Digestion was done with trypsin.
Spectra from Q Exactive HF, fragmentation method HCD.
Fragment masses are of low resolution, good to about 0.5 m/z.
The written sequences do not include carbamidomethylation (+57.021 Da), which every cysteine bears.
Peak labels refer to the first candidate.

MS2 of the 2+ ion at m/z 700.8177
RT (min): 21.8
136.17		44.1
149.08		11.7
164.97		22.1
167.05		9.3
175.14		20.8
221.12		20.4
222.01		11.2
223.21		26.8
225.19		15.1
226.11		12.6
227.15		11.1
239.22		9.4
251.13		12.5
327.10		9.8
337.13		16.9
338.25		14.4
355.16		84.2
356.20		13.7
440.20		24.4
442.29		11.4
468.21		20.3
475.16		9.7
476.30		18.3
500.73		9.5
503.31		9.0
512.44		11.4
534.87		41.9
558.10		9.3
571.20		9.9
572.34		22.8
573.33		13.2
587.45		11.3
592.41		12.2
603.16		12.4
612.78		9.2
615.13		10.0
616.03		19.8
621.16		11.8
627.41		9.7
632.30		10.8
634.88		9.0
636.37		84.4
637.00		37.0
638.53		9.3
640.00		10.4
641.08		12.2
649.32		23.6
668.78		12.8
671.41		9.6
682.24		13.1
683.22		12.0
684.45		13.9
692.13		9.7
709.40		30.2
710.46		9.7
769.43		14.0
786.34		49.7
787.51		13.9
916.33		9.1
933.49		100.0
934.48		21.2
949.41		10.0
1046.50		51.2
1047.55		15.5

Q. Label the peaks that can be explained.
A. 175.14 [y1] | 327.10 [a3] | 337.13 [b3-H2O] | 355.16 [b3] | 356.20 [b3 iso1] | 440.20 [a4] | 468.21 [b4] | 592.41 [y9++] | 632.30 [y5-NH3] | 649.32 [y5] | 786.34 [y6] | 787.51 [y6 iso1] | 933.49 [y7] | 934.48 [y7 iso1] | 1046.50 [y8] | 1047.55 [y8 iso1]

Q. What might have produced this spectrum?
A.
- CGHLFHNSCLR [very high]

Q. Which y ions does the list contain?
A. y1, y5, y6, y7, y8 and y9.

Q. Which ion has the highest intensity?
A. m/z 933.49 is identified as y7, representing the last 7 residues (FHNSCLR), charge 1+.

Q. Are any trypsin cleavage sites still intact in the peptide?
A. There are none.